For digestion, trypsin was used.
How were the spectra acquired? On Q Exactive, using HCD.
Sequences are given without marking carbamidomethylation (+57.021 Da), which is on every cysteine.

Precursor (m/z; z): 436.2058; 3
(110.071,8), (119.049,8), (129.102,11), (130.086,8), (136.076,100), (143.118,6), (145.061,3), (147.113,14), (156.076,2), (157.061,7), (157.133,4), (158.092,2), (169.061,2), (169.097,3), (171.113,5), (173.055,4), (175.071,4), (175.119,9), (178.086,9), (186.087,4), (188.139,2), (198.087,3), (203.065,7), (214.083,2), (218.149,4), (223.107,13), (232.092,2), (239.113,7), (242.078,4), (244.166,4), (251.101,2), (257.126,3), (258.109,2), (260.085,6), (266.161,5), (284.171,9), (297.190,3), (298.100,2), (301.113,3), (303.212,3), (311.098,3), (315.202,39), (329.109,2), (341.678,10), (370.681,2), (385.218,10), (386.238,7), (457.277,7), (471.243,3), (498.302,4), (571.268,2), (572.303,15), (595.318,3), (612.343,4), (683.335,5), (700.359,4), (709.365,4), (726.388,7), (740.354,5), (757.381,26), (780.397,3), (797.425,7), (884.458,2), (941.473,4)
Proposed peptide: YSDGSANNLTHK
Confidence: 0.99
Chemical formula: C54H83N17O21; Mass error: +0.5 ppm; Backbone bonds with an ion: 10 of 11; Neutral mass: 1305.596 Da; Stretches of unproven order: Y1-S2
Matched peaks:
147.113  y1 +K
284.171  y2 +H
385.218  y3 +T
498.302  y4 +L
612.343  y5 +N
726.388  y6 +N
797.425  y7 +A
884.458  y8 +S
941.473  y9 +G
471.243  y9^2
251.101  b2 +YS
129.102  y1-H2O
130.086  y1-NH3
266.161  y2-H2O
595.318  y5-NH3
709.365  y6-NH3
780.397  y7-NH3
223.107  a2
145.061  int(GS)
158.092  int(AN-CO)
173.055  int(DG)
175.071  int(SD-CO)
186.087  int(AN)
203.065  int(SD)
239.113  int(TH)
242.078  int(SDG-H2O)
260.085  int(SDG)
110.071  imm(H)
136.076  imm(Y)